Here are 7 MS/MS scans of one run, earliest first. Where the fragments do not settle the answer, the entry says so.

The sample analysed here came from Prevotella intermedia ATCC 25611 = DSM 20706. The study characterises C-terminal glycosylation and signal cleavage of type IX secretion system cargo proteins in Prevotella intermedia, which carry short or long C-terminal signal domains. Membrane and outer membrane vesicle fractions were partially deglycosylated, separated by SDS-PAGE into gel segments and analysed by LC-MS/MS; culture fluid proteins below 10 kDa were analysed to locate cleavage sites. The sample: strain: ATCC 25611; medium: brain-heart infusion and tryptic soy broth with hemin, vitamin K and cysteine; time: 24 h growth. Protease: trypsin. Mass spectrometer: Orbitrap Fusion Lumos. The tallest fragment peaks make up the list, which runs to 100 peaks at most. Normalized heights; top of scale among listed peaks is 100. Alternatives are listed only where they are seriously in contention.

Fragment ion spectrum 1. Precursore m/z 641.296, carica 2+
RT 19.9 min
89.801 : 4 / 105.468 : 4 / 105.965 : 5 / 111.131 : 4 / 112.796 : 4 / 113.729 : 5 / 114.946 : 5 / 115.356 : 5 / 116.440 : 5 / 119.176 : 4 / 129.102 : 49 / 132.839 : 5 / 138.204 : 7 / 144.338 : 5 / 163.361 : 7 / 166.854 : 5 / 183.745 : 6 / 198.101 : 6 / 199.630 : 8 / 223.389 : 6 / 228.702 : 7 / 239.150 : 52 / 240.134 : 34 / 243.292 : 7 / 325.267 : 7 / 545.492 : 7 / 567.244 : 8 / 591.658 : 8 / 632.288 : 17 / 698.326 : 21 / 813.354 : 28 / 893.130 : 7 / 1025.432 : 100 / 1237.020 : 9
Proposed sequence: QKPDDYTW(ox)GR 35%; or other 65%
Peaks accounted for: 239.150 -> b2-18 | 240.134 -> b2-17 | 567.244 -> b5-17 | 632.288 -> precursor-18(2+) | 698.326 -> y5 | 813.354 -> y6 | 1025.432 -> y8

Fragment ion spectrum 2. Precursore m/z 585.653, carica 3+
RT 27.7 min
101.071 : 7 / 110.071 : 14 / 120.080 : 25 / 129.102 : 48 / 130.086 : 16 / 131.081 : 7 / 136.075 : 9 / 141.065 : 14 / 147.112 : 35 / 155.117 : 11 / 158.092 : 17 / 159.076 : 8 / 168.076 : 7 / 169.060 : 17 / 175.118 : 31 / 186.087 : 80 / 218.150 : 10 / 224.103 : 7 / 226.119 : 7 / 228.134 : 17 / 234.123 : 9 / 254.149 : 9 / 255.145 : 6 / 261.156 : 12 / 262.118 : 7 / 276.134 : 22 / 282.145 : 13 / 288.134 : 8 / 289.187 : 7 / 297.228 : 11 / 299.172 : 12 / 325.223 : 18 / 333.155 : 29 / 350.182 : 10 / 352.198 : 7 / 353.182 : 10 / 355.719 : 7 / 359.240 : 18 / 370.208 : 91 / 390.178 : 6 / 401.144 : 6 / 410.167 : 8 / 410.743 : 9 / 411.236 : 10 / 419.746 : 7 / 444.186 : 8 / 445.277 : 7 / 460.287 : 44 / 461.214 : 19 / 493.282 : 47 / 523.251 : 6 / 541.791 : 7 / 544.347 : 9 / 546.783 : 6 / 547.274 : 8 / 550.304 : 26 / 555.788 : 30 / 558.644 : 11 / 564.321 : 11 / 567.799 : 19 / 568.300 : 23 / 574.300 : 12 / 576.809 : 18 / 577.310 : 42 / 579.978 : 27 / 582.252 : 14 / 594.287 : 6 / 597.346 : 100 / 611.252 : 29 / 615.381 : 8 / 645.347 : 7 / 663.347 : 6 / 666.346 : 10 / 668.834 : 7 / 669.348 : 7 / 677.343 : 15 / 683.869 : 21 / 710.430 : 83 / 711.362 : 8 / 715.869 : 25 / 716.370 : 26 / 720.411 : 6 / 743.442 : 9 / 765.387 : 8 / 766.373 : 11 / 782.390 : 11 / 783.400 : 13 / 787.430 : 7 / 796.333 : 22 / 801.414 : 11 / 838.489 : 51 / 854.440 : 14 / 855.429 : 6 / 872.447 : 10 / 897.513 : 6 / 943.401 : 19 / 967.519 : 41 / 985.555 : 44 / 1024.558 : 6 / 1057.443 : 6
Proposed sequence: unknown

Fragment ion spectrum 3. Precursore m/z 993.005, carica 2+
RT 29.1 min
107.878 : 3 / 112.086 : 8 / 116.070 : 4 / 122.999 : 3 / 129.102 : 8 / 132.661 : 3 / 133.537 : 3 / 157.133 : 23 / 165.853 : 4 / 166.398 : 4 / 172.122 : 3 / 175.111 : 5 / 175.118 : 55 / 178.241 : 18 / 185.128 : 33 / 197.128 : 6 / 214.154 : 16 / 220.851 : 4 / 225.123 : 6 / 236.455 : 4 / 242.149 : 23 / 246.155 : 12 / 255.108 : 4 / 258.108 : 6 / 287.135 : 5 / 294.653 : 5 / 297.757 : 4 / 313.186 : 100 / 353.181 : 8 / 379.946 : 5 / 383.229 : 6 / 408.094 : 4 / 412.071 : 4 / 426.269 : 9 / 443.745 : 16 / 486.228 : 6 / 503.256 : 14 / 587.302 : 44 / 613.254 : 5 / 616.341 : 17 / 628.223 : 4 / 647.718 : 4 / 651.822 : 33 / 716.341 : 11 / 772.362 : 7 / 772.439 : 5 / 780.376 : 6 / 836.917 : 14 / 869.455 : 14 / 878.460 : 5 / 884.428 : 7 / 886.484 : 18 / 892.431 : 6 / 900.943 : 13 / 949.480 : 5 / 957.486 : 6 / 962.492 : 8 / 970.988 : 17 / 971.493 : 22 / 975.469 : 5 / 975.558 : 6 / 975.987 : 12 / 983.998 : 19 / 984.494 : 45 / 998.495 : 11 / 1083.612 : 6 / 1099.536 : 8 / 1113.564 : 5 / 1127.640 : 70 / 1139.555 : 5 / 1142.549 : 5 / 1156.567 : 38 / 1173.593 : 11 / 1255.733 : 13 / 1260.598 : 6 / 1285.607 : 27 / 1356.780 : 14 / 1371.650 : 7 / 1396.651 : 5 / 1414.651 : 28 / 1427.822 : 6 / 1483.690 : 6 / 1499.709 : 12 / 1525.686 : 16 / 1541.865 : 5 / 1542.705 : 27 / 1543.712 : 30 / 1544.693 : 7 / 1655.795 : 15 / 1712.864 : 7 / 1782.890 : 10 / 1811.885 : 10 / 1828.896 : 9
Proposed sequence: ALQIQEEGTENRINE(me)AR 90%
Chemical formula: C81H137N27O31
Peaks accounted for: 112.086 -> immonium R-17 | 157.133 -> a2 | 175.118 -> y1 | 185.128 -> b2 | 214.154 -> LQ-28 internal | 242.149 -> LQ internal | 246.155 -> y2 | 258.108 -> QE internal | 313.186 -> b3 | 426.269 -> b4 | 486.228 -> y4-17 | 503.256 -> y4 | 587.302 -> y10(2+) | 616.341 -> y5 | 651.822 -> y11(2+) | 716.341 -> y12(2+) | 772.439 -> y6 | 780.376 -> y13(2+) | 836.917 -> y14(2+) | 869.455 -> y7-17 | 886.484 -> y7 | 892.431 -> y15-17(2+) | 900.943 -> y15(2+) | 957.486 -> y16(2+) | 983.998 -> precursor-18(2+) | 984.494 -> precursor-17(2+) | 998.495 -> y8-17 | 1156.567 -> y10-17 | 1173.593 -> y10 | 1285.607 -> y11-17 | 1414.651 -> y12-17 | 1542.705 -> y13-17 | 1543.712 -> y13-17+i | 1655.795 -> y14-17

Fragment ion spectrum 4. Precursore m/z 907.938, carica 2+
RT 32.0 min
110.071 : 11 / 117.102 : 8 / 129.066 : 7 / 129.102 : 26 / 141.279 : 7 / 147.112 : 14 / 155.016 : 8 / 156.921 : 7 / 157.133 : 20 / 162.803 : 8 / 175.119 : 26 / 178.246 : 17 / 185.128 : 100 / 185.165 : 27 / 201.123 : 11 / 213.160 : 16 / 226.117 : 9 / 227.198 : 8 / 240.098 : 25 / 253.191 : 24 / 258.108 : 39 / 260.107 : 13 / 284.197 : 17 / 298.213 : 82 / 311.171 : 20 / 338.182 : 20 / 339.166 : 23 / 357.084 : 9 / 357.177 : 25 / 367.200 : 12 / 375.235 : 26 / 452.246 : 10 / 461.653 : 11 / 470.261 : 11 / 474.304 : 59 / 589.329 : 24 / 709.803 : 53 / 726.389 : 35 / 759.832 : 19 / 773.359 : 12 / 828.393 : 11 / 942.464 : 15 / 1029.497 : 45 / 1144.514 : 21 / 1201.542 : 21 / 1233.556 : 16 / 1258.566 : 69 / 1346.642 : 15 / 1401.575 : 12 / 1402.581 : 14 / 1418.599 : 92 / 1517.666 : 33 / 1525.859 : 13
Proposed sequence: IAIVC(cam)GGDSSEHDVSLR 99%
Chemical formula: C74H123N23O28S
Protein: D-alanine--D-alanine ligase (ddl, A0A2M8TVZ4)
Residues: 8-24
Peaks accounted for: 110.071 -> immonium H | 157.133 -> a2 | 175.119 -> y1 | 185.128 -> b2 | 185.165 -> IV-28 internal | 201.123 -> SL internal | 213.160 -> IV internal | 260.107 -> VC(cam) internal | 284.197 -> AIV internal | 298.213 -> b3 | 375.235 -> y3 | 474.304 -> y4 | 589.329 -> y5 | 709.803 -> y13(2+) | 726.389 -> y6 | 942.464 -> y8 | 1029.497 -> y9 | 1144.514 -> y10 | 1201.542 -> y11 | 1258.566 -> y12 | 1401.575 -> y13-17 | 1402.581 -> y13-17+i | 1418.599 -> y13 | 1517.666 -> y14

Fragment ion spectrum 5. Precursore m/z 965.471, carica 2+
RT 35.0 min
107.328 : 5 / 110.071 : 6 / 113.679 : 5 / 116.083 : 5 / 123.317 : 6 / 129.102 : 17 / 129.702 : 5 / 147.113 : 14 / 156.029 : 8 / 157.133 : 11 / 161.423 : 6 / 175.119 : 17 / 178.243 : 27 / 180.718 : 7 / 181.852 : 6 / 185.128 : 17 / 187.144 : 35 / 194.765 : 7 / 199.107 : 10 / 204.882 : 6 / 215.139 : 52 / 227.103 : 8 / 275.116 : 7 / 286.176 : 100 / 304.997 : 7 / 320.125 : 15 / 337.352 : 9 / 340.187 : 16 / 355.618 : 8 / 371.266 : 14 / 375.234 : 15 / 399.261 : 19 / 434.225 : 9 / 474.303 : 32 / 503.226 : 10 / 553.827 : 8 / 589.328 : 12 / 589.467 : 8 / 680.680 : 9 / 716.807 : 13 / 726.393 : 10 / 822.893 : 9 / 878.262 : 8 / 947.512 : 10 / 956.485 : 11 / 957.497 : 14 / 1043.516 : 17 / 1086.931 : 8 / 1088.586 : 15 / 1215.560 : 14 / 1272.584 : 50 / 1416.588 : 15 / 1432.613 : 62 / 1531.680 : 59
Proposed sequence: TIAIVC(cam)GGDSSE(me)HDVSLR 85%; or other 15%
Chemical formula: C79H132N24O30S
Protein: D-alanine--D-alanine ligase (ddl, A0A2M8TVZ4)
Residues: 7-24
Peaks accounted for: 110.071 -> immonium H | 157.133 -> IA-28 internal | 175.119 -> y1 | 185.128 -> IA internal | 187.144 -> a2 | 215.139 -> b2 | 286.176 -> b3 | 371.266 -> a4 | 375.234 -> y3 | 399.261 -> b4 | 474.303 -> y4 | 589.328 -> y5 | 716.807 -> y13(2+) | 726.393 -> y6 | 822.893 -> y15(2+) | 956.485 -> y8 | 1043.516 -> y9 | 1215.560 -> y11 | 1272.584 -> y12 | 1432.613 -> y13 | 1531.680 -> y14

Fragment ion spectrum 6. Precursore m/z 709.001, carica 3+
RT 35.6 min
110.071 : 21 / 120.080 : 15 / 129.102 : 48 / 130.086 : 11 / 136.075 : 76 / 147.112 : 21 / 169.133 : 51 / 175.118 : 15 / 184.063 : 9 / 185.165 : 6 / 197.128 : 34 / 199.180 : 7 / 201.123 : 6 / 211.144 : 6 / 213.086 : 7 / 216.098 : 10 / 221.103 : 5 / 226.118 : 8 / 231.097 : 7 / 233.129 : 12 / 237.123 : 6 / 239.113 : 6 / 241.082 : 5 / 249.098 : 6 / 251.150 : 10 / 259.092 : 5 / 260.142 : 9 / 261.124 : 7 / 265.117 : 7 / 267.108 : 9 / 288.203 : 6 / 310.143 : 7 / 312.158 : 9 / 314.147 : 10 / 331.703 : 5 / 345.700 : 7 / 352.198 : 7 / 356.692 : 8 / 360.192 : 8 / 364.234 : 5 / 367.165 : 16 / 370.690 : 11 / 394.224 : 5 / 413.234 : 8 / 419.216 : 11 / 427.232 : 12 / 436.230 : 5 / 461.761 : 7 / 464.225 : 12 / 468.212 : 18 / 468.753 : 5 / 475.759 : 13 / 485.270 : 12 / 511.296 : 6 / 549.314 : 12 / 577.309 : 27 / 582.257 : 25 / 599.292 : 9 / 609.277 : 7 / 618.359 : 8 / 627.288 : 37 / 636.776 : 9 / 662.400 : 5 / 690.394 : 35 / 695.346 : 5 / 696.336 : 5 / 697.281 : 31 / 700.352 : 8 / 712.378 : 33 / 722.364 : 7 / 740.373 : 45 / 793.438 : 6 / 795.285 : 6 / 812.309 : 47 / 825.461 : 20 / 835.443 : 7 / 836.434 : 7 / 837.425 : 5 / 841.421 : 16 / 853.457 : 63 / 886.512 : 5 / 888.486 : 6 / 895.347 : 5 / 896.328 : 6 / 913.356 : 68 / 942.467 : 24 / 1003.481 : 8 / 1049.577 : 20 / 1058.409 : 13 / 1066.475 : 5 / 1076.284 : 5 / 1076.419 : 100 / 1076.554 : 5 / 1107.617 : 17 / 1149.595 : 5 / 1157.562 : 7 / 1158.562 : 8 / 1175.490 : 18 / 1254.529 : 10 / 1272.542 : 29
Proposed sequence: YPQTHLLPVYTDDNTGM(diox)K 90%
Chemical formula: C93H141N23O32S
Peaks accounted for: 110.071 -> immonium H | 129.102 -> y1-18 | 130.086 -> y1-17 | 136.075 -> immonium Y | 147.112 -> y1 | 169.133 -> PV-28 internal | 197.128 -> PV internal | 211.144 -> LP internal | 216.098 -> NT internal | 221.103 -> TH-18 internal | 226.118 -> PQ internal | 233.129 -> a2 | 237.123 -> YT-28 internal | 239.113 -> TH internal | 251.150 -> HL internal | 261.124 -> b2 | 265.117 -> YT internal | 310.143 -> y2 | 314.147 -> b5(2+) | 352.198 -> THL internal | 360.192 -> PVY internal | 364.234 -> HLL internal | 367.165 -> y3 | 370.690 -> b6(2+) | 427.232 -> b7(2+) | 464.225 -> PQTH internal | 468.212 -> y4 | 475.759 -> b8(2+) | 577.309 -> PQTHL internal | 582.257 -> y5 | 599.292 -> a5 | 609.277 -> b5-18 | 627.288 -> b5 | 636.776 -> y11(2+) | 690.394 -> PQTHLL internal | 697.281 -> y6 | 712.378 -> a6 | 722.364 -> b6-18 | 740.373 -> b6 | 795.285 -> y7-17 | 812.309 -> y7 | 825.461 -> a7 | 835.443 -> b7-18 | 836.434 -> b7-17 | 853.457 -> b7 | 895.347 -> y8-18 | 896.328 -> y8-17 | 913.356 -> y8 | 1049.577 -> b9 | 1058.409 -> y9-18 | 1076.419 -> y9 | 1175.490 -> y10 | 1254.529 -> y11-18 | 1272.542 -> y11

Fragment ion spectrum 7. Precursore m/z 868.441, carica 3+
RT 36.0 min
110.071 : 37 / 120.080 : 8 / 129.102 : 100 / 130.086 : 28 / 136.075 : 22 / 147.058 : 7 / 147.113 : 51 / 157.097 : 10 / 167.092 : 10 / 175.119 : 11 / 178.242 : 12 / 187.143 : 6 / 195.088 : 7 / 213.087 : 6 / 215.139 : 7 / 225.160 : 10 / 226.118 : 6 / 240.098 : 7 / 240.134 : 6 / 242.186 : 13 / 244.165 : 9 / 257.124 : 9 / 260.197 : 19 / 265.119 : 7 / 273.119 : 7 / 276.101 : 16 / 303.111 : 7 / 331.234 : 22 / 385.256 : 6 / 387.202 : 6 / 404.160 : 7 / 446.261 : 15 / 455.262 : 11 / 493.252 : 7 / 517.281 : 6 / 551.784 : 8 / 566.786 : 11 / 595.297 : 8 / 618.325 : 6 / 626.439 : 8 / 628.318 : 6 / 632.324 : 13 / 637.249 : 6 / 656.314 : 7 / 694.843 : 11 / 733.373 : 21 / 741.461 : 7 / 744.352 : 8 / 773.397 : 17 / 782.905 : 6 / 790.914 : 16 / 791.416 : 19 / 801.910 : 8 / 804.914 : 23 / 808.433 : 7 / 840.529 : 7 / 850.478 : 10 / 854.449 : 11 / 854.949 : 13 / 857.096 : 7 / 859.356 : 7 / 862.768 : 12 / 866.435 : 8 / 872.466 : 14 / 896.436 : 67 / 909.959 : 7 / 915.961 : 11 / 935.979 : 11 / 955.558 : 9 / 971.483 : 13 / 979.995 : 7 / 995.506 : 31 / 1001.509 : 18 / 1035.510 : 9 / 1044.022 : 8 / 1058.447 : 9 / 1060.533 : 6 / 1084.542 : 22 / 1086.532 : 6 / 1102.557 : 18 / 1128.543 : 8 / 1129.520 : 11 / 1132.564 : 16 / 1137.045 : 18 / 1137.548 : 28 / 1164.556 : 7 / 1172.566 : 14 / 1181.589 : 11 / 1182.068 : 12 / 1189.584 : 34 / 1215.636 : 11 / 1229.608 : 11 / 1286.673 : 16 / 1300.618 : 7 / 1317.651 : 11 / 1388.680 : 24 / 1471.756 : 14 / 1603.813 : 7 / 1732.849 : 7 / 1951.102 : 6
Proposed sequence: no reliable match